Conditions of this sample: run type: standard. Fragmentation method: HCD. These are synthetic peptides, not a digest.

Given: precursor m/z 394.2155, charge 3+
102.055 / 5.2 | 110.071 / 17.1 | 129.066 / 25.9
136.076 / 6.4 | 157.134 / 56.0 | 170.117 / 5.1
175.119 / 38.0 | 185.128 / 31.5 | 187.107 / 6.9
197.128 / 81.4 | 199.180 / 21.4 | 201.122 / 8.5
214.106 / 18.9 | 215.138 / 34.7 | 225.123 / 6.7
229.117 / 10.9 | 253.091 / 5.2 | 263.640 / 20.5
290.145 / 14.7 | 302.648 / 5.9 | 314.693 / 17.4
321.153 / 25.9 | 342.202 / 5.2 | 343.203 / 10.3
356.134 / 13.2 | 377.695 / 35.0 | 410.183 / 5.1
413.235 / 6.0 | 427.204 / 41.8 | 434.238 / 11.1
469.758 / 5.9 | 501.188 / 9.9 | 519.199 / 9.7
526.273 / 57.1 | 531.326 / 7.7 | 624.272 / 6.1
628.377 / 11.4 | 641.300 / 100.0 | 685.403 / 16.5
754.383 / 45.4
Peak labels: 641.300 [y5], 526.273 [y4], 157.134 [internal IA-CO], 754.383 [y6], 427.204 [y3], 175.119 [y1], 377.695 [y6^2+], 215.138 [a2], 185.128 [internal IA], 321.153 [y5^2+], 263.640 [y4^2+], 214.106 [y3^2+], 110.071 [immonium H], 290.145 [y2], 434.238 [y7^2+], 229.117 [internal ID], 201.122 [internal ID-CO], 225.123 [b2-H2O], 624.272 [y5-NH3], 469.758 [y8^2+], 342.202 [internal LID], 102.055 [a1], 253.091 [internal HD], 410.183 [y3-NH3]
Call: EIALIDVHDR (confidence 0.99)
Share of listed intensity explained: 70% | Backbone bonds with an ion: 8 of 9 | Observed mass: 1179.625 Da